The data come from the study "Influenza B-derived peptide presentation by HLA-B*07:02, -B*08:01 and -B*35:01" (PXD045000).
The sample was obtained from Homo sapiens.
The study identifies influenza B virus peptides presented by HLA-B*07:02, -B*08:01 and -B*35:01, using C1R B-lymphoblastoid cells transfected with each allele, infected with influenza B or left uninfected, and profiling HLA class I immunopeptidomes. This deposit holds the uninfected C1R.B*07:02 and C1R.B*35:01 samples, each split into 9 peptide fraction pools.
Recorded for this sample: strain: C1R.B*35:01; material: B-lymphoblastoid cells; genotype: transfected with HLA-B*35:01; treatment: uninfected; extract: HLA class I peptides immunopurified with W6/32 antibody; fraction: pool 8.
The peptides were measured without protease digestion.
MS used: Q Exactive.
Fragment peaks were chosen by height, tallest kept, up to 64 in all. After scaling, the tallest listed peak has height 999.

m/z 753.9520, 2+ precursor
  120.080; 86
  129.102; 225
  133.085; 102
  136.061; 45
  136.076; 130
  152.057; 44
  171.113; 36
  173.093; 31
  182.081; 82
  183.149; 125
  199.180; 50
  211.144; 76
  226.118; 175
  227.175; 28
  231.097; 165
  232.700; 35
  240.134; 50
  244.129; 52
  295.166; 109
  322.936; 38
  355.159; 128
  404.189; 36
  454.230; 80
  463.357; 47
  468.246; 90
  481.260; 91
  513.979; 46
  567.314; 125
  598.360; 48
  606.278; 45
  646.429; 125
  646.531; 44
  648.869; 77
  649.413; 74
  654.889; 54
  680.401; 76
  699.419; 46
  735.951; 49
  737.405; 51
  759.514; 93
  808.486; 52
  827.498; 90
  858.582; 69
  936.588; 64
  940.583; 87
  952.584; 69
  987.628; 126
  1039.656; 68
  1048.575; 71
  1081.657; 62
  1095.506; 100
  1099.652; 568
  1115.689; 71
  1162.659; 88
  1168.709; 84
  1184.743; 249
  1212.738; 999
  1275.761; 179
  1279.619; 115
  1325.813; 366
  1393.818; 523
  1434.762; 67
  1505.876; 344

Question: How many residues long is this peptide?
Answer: It contains 12 residues.

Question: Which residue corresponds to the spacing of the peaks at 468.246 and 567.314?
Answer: Observed 99.068, residue mass 99.068, matched to valine (V).

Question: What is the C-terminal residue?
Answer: Tyrosine, Y.

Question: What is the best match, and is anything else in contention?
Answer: {"LPQEVLKKYIIY": "99%"}

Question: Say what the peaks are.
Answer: 182.08 y1 +Y, 295.17 y2 +I, 699.42 y5 +KYI, 827.50 y6 +K, 940.58 y7 +L, 1039.66 y8 +V, 1168.71 y9 +E, 648.87 y10++ +Q, 1393.82 y11 +P, 211.14 b2 +LP, 468.25 b4 +QE, 567.31 b5 +V, 680.40 b6 +L, 808.49 b7 +K, 936.59 b8 +K, 1099.65 b9 +Y, 1212.74 b10 +I, 1325.81 b11 +I, 1081.66 b9-H2O, 598.36 b10-NH3++, 654.89 b11-NH3++, 183.15 a2, 1184.74 a10, 199.18 II-CO internal, 226.12 PQ internal, 227.18 II internal, 355.16 PQE internal, 454.23 PQEV internal, 136.08 immonium Y

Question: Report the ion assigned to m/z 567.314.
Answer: The signal at m/z 567.314 corresponds to b5, namely the first 5 residues (LPQEV), charge 1+.